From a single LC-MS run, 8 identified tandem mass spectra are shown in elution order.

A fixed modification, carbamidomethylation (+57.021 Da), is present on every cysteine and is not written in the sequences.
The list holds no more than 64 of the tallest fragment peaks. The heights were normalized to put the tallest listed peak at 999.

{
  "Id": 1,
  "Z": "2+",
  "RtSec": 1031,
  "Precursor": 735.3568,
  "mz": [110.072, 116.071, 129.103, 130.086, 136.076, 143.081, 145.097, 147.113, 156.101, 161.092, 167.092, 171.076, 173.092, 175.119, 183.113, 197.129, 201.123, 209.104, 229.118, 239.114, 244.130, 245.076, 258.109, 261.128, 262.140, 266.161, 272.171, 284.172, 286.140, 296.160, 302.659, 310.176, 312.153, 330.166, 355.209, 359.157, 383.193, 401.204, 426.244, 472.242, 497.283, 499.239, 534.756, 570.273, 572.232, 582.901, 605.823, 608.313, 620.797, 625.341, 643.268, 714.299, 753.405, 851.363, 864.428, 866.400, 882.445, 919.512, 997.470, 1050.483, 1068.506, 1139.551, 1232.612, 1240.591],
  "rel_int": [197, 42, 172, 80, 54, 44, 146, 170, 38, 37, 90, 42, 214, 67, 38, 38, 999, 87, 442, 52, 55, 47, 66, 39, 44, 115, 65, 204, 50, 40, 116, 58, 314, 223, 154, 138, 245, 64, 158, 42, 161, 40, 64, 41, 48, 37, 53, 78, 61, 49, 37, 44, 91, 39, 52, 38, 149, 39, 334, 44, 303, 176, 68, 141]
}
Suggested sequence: DITAADEQQAAAHK selected as M+1 (high, 99%)
Molecular formula: C60H97N19O24
Theoretical neutral mass: 1467.6954 Da
Explained intensity: 82%
Cleavages seen: 12 of 13
Source protein: Sorting nexin 6 (EmuJ_000380100, A0A068Y2L7)
Protein positions: 356-369
Ions assigned: 110.072 immonium H; 129.103 y1-H2O; 130.086 y1-NH3; 143.081 int AA; 145.097 int TA-CO; 147.113 y1; 173.092 int TA; 201.123 a2; 209.104 int AH; 229.118 b2; 244.130 int TAA; 245.076 int DE; 258.109 int EQ; 266.161 y2-H2O; 284.172 y2; 312.153 b3-H2O; 330.166 b3; 355.209 y3; 359.157 int TAAD; 383.193 b4-H2O; 401.204 b4; 426.244 y4; 472.242 b5; 497.283 y5; 499.239 y9++; 534.756 y10++; 570.273 y11++; 608.313 y6-NH3; 620.797 y12++; 625.341 y6; 753.405 y7; 864.428 y8-H2O; 882.445 y8; 997.470 y9; 1068.506 y10; 1139.551 y11; 1240.591 y12

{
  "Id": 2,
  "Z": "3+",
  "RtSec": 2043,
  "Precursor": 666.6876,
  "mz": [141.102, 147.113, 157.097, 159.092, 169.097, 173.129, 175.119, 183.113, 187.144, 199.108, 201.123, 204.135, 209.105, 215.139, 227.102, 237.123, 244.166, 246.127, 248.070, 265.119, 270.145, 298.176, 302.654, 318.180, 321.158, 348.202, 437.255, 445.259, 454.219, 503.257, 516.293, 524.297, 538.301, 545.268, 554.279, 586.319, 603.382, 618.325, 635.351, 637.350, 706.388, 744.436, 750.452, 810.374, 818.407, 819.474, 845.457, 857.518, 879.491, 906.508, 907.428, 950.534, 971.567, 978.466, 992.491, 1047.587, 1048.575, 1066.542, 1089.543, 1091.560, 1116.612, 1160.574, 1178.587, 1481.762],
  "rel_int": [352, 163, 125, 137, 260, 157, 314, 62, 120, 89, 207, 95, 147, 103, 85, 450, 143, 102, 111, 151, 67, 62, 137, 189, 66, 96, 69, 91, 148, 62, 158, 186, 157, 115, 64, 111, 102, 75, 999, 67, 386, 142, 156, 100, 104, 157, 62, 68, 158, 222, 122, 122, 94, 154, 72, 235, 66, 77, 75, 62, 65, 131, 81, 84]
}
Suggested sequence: APPLHPYSDISLAPTVYR selected as M+1 (high, 99%)
Molecular formula: C93H141N23O26
Theoretical neutral mass: 1996.0418 Da
Explained intensity: 51%
Cleavages seen: 10 of 17
Source protein: Metastasis associated protein MTA1 (EmuJ_000381900, A0A068Y0R3)
Protein positions: 503-520
Ions assigned: 141.102 a2; 169.097 b2; 173.129 int IS-CO; 175.119 y1; 183.113 int IS-H2O; 199.108 int PT; 201.123 int IS; 270.145 int APT; 298.176 int PTV; 318.180 y5++; 321.158 y2-NH3; 348.202 int PLH; 437.255 y3; 445.259 int PPLH; 516.293 b5; 538.301 y4; 618.325 y5-NH3; 635.351 y5; 706.388 y6; 819.474 y7; 906.508 y8; 978.466 b9; 1091.560 b10; 1116.612 y10-H2O; 1160.574 b11-H2O; 1178.587 b11; 1481.762 y13

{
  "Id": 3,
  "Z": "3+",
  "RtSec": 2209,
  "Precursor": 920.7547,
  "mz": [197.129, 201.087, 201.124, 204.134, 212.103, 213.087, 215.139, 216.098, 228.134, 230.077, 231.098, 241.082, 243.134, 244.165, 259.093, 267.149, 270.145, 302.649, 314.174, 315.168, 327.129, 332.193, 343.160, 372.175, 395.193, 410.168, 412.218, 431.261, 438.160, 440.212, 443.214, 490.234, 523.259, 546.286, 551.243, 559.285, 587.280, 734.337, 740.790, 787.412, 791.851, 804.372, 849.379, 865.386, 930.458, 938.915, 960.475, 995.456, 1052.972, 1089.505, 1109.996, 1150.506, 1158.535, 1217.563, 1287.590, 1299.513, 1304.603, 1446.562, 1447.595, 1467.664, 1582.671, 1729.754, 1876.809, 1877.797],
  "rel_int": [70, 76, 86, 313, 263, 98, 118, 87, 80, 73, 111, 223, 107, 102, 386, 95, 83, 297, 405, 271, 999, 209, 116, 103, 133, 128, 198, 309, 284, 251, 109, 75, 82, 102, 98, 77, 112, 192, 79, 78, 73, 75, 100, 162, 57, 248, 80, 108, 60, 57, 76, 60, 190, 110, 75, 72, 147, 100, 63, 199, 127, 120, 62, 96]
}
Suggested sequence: ALEEPNDIFFDYSGAEREEDVQGK selected as M+2 (high, 99%)
Molecular formula: C120H176N30O45
Theoretical neutral mass: 2757.2406 Da
Explained intensity: 73%
Cleavages seen: 18 of 23
Source protein: Dynein intermediate chain (A0A068Y5H7)
Protein positions: 230-253
Ions assigned: 201.087 int AE; 204.134 y2; 212.103 int PN; 215.139 int LE-CO; 216.098 int SGA; 228.134 int VQ; 230.077 int ND; 231.098 int EE-CO; 241.082 int EE-H2O; 243.134 int LE; 259.093 int EE; 314.174 b3; 315.168 y3-NH3; 327.129 int PND; 332.193 y3; 343.160 int NDI; 372.175 int LEE; 410.168 int FFD; 431.261 y4; 440.212 int PNDI; 443.214 b4; 546.286 y5; 587.280 int PNDIF; 734.337 y13++; 791.851 y14++; 804.372 y7; 865.386 y15++; 938.915 y16++; 960.475 y8; 995.456 y17++; 1052.972 y18++; 1089.505 y9; 1109.996 y19++; 1158.535 y20++; 1217.563 y11; 1304.603 y12; 1467.664 y13; 1582.671 y14; 1729.754 y15; 1876.809 y16

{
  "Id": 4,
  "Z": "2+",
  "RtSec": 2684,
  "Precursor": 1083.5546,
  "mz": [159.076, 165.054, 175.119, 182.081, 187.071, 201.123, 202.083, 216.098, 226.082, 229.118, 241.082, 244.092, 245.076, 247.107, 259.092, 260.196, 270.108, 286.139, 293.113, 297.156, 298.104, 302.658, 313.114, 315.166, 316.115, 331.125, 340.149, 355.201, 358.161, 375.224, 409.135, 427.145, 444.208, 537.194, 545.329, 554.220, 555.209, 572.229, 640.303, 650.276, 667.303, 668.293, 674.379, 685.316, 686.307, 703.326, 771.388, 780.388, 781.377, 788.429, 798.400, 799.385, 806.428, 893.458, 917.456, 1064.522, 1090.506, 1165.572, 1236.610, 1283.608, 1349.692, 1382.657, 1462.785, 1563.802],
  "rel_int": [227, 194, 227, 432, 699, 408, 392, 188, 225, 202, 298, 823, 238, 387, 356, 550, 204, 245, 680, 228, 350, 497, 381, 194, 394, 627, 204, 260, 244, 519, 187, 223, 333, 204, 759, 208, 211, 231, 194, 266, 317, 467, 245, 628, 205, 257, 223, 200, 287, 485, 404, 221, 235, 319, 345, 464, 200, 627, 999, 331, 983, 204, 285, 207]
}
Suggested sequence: LSNESATIIATFENEGIDLK selected as M+1 (high, 99%)
Molecular formula: C94H153N23O35
Theoretical neutral mass: 2164.0899 Da
Explained intensity: 54%
Cleavages seen: 12 of 19
Source protein: NudC domain-containing protein 1 (EmuJ_000124100, A0A087VZ18)
Protein positions: 21-40
Ions assigned: 159.076 int SA; 187.071 int EG; 201.123 b2; 202.083 int SN; 216.098 int NE-CO; 226.082 int NE-H2O; 229.118 int ID; 244.092 int NE; 260.196 y2; 286.139 int GID; 297.156 b3-H2O; 313.114 int SNE-H2O; 315.166 b3; 331.125 int SNE; 375.224 y3; 444.208 b4; 545.329 y5; 685.316 b7-H2O; 703.326 b7; 771.388 y7-NH3; 798.400 b8-H2O; 799.385 b8-NH3; 917.456 y8; 1064.522 y9; 1165.572 y10; 1236.610 y11; 1349.692 y12; 1462.785 y13

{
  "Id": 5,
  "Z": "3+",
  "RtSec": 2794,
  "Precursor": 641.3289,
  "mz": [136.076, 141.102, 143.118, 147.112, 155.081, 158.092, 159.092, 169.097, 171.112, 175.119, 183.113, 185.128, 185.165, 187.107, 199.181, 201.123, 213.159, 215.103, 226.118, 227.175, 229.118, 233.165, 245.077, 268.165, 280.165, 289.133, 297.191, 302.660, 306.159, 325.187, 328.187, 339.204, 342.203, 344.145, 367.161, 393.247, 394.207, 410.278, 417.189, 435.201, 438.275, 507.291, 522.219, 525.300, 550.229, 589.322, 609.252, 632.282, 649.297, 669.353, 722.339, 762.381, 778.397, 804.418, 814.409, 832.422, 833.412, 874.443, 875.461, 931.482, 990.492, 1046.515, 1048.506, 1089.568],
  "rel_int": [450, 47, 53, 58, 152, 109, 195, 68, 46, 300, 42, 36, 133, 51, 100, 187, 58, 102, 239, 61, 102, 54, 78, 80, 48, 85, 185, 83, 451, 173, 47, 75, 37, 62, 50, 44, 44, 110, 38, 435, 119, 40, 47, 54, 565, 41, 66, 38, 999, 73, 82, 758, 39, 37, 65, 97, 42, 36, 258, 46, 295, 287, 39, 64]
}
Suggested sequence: GPAVLSSGYVDILVDEMR selected as M+1 (high, 99%)
Molecular formula: C84H137N21O28S
Theoretical neutral mass: 1919.9663 Da
Explained intensity: 87%
Cleavages seen: 15 of 17
Source protein: Dihydrolipoamide acetyltransferase component of pyruvate dehydrogenase complex (A0A068Y5U3)
Protein positions: 245-262
Ions assigned: 136.076 immonium Y; 141.102 int PA-CO; 143.118 int AV-CO; 155.081 b2; 158.092 y1-NH3; 169.097 int PA; 171.112 int AV; 175.119 y1; 183.113 int LS-H2O; 185.165 int VL-CO; 187.107 int VD-CO; 199.181 int IL-CO; 201.123 int LS; 213.159 int VL; 215.103 int VD; 226.118 b3; 227.175 int IL; 229.118 int DI; 245.077 int DE; 268.165 int PAV; 289.133 y2-NH3; 297.191 a4; 306.159 y2; 325.187 b4; 328.187 int VDI; 342.203 int DIL; 344.145 int VDE; 410.278 a5; 417.189 y3-H2O; 435.201 y3; 438.275 b5; 507.291 b6-H2O; 525.300 b6; 550.229 y4; 649.297 y5; 669.353 b8; 762.381 y6; 814.409 b9-H2O; 832.422 b9; 875.461 y7; 931.482 b10; 990.492 y8; 1046.515 b11; 1089.568 y9

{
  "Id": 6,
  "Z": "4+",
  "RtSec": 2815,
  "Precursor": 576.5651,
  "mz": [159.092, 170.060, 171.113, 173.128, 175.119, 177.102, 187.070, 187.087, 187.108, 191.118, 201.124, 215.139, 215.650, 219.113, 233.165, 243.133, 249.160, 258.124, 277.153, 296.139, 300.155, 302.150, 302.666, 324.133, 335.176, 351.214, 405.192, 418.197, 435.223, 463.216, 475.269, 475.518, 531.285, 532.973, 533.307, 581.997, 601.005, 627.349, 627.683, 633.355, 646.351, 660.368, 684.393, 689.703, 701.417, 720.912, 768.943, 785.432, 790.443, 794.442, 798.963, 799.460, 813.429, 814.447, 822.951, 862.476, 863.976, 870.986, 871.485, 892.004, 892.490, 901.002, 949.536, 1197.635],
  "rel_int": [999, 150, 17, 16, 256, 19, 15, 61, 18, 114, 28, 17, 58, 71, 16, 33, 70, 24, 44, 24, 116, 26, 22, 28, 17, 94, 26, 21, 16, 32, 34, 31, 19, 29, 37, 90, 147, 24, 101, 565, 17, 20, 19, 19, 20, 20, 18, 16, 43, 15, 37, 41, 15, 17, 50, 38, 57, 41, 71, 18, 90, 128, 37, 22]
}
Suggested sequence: FAWPGFGNNIRVIEWALRR selected as M+1 (fairly high, 90%)
Molecular formula: C109H160N32O24
Theoretical neutral mass: 2301.2283 Da
Explained intensity: 71%
Cleavages seen: 7 of 18
Ions assigned: 159.092 immonium W; 175.119 y1; 191.118 a2; 215.139 int IE-CO; 219.113 b2; 243.133 int IE; 258.124 int AW; 302.150 int PGF; 351.214 y5++; 405.192 b3; 475.269 y16++++; 475.518 y16++++ 13C; 532.973 y13+++; 533.307 y13+++ 13C; 581.997 y14+++; 601.005 y15+++; 633.355 y16+++; 684.393 y5-NH3; 701.417 y5; 790.443 y13-NH3++; 798.963 y13++; 799.460 y13++ 13C; 813.429 y6-NH3; 863.976 y14-NH3++; 892.004 y15-H2O++; 892.490 y15-NH3++; 901.002 y15++; 949.536 y16++

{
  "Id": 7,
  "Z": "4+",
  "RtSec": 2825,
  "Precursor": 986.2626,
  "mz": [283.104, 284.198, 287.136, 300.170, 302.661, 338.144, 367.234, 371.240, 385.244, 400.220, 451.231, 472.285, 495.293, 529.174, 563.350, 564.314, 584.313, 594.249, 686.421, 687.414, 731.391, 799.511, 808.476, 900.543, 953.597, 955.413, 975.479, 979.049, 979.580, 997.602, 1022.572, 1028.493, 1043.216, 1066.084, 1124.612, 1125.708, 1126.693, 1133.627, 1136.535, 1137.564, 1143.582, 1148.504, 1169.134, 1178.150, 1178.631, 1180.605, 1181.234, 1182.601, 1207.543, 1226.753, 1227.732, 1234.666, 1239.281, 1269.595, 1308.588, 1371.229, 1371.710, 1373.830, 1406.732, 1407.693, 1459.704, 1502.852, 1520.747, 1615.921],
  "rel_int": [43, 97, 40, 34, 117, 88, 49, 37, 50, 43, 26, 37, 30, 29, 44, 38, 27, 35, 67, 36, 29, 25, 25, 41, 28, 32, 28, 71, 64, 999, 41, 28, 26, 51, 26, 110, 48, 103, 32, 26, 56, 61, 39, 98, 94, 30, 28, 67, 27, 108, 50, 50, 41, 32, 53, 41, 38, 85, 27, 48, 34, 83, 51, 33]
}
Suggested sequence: LIGTQGGGMDQAACLLSHSSPIMIEFTKPTLTITPVR selected as M+1 (fairly high, 95%); or LIGTQGGGMDQ(+0.98)AACLLSHSSPIMIEFTKPTLTITPVR (very low, 5%)
The 1 Da shift has two readings: isotope or deamidation.
Molecular formula: C172H286N46O53S3
Theoretical neutral mass: 3940.0261 Da
Explained intensity: 64%
Cleavages seen: 21 of 36
Source protein: N acetylgalactosamine kinase (A0A068YA71)
Protein positions: 195-231
Ions assigned (first sequence): 284.198 b3; 287.136 int GTQ; 367.234 b4-H2O; 371.240 y3; 385.244 b4; 400.220 int IGTQ; 472.285 y4; 495.293 b5-H2O; 563.350 y10++; 584.313 int PIMIE; 686.421 y6; 687.414 y12++; 799.511 y7; 808.476 y14++; 900.543 y8; 979.049 y17++; 979.580 y9-H2O; 997.602 y9; 1022.572 y18++; 1066.084 y19++; 1125.708 y10; 1143.582 y32+++; 1169.134 y21-H2O++; 1178.150 y21++; 1226.753 y11; 1234.666 y22++; 1371.229 y24++; 1373.830 y12; 1406.732 y25++; 1502.852 y13; 1615.921 y14

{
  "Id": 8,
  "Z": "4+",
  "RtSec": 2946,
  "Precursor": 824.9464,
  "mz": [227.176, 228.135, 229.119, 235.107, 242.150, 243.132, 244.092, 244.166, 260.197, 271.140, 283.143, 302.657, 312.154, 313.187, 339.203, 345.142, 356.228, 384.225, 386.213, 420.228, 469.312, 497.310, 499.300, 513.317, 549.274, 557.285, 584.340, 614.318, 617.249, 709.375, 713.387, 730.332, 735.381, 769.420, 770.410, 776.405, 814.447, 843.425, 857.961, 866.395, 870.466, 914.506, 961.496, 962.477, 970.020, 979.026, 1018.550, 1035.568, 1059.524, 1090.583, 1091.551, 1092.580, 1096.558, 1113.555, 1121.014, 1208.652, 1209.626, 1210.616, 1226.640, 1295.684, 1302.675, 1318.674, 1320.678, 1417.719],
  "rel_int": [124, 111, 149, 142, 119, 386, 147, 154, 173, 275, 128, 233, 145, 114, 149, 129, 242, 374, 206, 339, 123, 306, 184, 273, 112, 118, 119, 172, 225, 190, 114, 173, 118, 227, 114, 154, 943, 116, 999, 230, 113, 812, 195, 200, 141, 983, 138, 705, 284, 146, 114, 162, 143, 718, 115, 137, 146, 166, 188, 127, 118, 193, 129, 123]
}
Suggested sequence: AAGALLSNATQDIIEISPLVSLRGENLECLK selected as M+1 (high, 99%)
Molecular formula: C142H243N39O48S
Theoretical neutral mass: 3294.7493 Da
Explained intensity: 64%
Cleavages seen: 18 of 30
Source protein: UDP-N-acetylglucosamine diphosphorylase (EmuJ_000774100, A0A068Y6L6)
Protein positions: 455-485
Ions assigned: 227.176 int LL; 228.135 int NL; 229.119 int DI; 242.150 int GAL; 243.132 int IE; 244.092 int QD; 260.197 y2; 271.140 b4; 313.187 int AGAL; 345.142 int TQD; 356.228 a5; 384.225 b5; 420.228 y3; 469.312 a6; 497.310 b6; 549.274 y4; 584.340 b7; 709.375 y12++; 769.420 b9; 776.405 y6; 814.447 y14++; 857.961 y15++; 870.466 b10; 914.506 y16++; 970.020 y17-H2O++; 979.026 y17++; 1035.568 y18++; 1113.555 b12; 1226.640 b13; 1318.674 y11

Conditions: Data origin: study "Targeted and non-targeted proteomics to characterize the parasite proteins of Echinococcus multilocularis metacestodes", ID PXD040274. The sample originates from Echinococcus multilocularis. Recorded for this sample: material: metacestode vesicle tissue; method: nanoLC C18, Q Exactive, data-dependent label-free. The enzyme used for digestion was trypsin. The spectra were recorded with HCD fragmentation.